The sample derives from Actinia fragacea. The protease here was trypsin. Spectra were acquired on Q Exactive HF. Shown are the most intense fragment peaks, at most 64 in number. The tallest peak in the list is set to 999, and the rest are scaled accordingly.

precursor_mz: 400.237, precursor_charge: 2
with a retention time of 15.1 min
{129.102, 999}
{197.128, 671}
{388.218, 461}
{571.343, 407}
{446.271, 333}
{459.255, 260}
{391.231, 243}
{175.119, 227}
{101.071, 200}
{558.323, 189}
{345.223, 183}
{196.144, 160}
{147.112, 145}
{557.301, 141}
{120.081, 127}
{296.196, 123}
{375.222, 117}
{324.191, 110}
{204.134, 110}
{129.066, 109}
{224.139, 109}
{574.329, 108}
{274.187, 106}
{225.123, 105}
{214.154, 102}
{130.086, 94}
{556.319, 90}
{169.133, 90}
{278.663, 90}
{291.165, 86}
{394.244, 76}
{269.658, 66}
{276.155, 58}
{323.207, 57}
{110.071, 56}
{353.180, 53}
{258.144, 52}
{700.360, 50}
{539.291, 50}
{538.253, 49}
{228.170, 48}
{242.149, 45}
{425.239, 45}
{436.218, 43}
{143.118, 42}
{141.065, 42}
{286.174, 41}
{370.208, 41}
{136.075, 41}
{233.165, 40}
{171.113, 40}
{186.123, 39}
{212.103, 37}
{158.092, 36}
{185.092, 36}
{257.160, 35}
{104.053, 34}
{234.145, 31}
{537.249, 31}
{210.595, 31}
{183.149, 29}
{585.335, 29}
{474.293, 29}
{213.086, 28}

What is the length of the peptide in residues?
It contains 7 residues.

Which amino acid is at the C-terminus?
K (lysine).

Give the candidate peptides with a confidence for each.
QLSQVPK
Confidence: 90%
Close rivals: n/a

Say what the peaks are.
101.07 = a1 | 129.10 = y1-H2O | 130.09 = y1-NH3 | 147.11 = y1 | 214.15 = a2 | 224.14 = b2-H2O | 225.12 = b2-NH3 | 242.15 = b2 | 391.23 = prec-H2O^2 | 539.29 = b5-NH3 | 556.32 = b5 | 558.32 = y5

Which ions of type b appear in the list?
b2 and b5.

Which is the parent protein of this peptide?
Equilibrative nucleoside transporter 1-like isoform X1 (LOC116297481, A0A6P8I1C4, Actinia tenebrosa), residues 40 to 46.